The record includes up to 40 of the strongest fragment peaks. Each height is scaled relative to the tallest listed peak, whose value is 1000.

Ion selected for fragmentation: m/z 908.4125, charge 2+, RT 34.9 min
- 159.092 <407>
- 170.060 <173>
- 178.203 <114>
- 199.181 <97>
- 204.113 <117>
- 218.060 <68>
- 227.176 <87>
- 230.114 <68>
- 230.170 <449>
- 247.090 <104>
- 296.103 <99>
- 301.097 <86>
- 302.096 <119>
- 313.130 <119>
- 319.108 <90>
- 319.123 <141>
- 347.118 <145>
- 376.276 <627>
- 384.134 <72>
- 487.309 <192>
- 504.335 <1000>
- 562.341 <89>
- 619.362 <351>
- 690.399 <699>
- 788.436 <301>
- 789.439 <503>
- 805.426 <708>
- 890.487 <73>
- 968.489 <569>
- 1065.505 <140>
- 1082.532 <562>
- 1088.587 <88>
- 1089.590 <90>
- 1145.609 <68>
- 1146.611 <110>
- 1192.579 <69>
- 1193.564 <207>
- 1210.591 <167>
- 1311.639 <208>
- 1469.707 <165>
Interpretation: WC[Carbamidomethyl]GTTQNYDADQK[TMT6plex], confident, 99%
Modified residues: carbamidomethylation on C2 and a TMT 6/10/11-plex tag on K13 | Theoretical neutral mass: 1814.8097 Da | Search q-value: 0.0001 | From protein: Fibronectin (Fn1, P11276) | Protein's organism: Mus musculus | Observed mass: 1814.810 Da | Order not fixed by the main ion series: W1-C2, G3-T4
Assignments:
* 159.092 = imm W
* 218.060 = int(C[Carbamidomethyl]G)
* 230.114 = int(TQ)
* 230.170 = intact tag
* 301.097 = int(C[Carbamidomethyl]GT-H2O)
* 302.096 = int(DAD)
* 319.108 = int(C[Carbamidomethyl]GT)
* 319.123 = a2
* 347.118 = b2
* 376.276 = y1
* 487.309 = y2-NH3
* 504.335 = y2
* 619.362 = y3
* 690.399 = y4
* 805.426 = y5
* 968.489 = y6
* 1065.505 = y7-NH3
* 1082.532 = y7
* 1192.579 = y8-H2O
* 1193.564 = y8-NH3
* 1210.591 = y8
* 1311.639 = y9
* 1469.707 = y11

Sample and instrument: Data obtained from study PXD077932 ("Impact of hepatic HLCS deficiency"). The sample derives from Mus musculus. Sample conditions: run type: fraction series; material: liver; genotype: Hlcs floxed; time: 24 h fasted; tmt mix: eGFP-injected control and iCre-injected Hlcs liver knockout; fraction: 7. Protease for the digest: trypsin. Instrument = Orbitrap Fusion Lumos; fragmentation = HCD.